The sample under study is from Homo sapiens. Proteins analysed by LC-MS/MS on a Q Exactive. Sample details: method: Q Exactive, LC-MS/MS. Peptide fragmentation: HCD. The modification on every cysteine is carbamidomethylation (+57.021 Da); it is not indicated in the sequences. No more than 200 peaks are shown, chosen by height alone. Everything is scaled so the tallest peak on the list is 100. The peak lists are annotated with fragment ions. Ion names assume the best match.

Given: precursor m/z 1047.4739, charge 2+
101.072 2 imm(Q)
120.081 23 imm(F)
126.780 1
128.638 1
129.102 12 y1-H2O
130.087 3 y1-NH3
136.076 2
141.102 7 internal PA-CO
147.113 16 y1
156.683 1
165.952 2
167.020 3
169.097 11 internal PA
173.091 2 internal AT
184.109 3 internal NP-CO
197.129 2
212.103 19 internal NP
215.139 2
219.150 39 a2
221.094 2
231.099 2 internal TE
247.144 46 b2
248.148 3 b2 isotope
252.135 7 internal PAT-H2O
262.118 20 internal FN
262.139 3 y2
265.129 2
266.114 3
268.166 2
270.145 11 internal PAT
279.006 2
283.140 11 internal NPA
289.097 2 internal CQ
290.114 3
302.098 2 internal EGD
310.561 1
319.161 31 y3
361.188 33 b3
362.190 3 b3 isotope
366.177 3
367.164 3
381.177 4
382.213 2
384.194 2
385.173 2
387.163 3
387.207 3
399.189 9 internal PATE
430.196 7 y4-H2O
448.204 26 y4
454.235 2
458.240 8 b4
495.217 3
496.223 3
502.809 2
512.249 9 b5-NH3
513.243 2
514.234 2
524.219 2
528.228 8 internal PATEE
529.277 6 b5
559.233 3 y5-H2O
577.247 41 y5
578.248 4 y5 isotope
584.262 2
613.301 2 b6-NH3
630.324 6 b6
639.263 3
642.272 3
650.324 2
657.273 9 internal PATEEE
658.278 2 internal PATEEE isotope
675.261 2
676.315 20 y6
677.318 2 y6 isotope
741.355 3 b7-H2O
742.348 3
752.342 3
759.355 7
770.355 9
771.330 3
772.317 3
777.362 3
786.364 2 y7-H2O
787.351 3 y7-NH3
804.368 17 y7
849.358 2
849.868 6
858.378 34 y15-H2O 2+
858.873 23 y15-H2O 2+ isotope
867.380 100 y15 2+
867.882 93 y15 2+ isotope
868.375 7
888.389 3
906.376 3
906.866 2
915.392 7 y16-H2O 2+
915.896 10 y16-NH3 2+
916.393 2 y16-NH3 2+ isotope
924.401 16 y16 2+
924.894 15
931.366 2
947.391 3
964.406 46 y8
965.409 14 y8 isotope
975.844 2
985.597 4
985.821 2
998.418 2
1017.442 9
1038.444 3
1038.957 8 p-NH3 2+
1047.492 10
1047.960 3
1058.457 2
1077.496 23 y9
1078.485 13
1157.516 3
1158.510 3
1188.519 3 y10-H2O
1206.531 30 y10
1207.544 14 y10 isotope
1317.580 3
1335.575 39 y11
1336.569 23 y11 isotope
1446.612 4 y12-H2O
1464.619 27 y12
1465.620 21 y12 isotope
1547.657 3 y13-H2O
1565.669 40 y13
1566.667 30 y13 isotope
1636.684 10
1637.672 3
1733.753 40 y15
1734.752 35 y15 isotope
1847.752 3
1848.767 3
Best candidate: VFNPATEEELCQVEEGDK (99%)
Modifications: only the fixed ones
Share of listed intensity explained: 84%
Cleavages seen: 16 of 17
Protein: Aldehyde dehydrogenase 1A1 (ALDH1A1, P00352)
Measured neutral mass: 2092.933 Da